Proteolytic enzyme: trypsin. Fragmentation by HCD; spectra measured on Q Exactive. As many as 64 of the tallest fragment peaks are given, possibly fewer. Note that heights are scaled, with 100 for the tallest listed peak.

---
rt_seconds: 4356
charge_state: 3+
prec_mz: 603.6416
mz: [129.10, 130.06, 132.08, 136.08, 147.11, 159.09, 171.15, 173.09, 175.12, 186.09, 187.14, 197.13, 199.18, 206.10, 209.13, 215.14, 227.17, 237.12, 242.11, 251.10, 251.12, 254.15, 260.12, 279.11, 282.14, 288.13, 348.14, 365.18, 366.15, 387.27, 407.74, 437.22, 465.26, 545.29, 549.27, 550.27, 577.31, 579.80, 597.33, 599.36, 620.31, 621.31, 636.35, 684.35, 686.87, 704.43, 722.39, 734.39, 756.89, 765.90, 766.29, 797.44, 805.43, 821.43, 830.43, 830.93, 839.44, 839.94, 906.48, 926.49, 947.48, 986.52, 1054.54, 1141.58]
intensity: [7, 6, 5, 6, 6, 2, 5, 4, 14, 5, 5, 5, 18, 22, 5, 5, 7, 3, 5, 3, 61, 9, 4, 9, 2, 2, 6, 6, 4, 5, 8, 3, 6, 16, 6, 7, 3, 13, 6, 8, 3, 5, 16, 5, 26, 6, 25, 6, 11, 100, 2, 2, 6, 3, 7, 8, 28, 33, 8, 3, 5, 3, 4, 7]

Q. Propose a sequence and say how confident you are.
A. MFSATLSQEIRPIC(cam)R
Probability: 99%

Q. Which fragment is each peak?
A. 765.90 -> y13²⁺; 251.12 -> a2; 839.94 -> y14²⁺+i; 839.44 -> y14²⁺; 686.87 -> y11²⁺; 722.39 -> y12²⁺; 636.35 -> y10²⁺; 545.29 -> y4; 175.12 -> y1; 579.80 -> y9²⁺; 756.89 -> y13-H2O²⁺; 279.11 -> b2; 830.93 -> y14-H2O²⁺+i; 407.74 -> y6²⁺; 830.43 -> y14-H2O²⁺; 1141.58 -> y9-NH3; 348.14 -> b3-H2O; 187.14 -> internal-TL-CO; 684.35 -> y5-NH3; 197.13 -> internal-TL-H2O; 242.11 -> internal-SAT-H2O; 215.14 -> internal-TL; 366.15 -> b3; 173.09 -> internal-AT; 1054.54 -> y8-NH3; 260.12 -> internal-SAT; 926.49 -> y7-NH3; 797.44 -> y6-NH3

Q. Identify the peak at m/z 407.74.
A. The signal at m/z 407.74 is annotated y6²⁺: the last 6 residues (IRPICR), charge 2+.

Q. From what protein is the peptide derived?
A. ATP-dependent RNA helicase SUB2 (SUB2, Q07478), residues 245 to 259.

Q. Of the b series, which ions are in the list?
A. b2 and b3.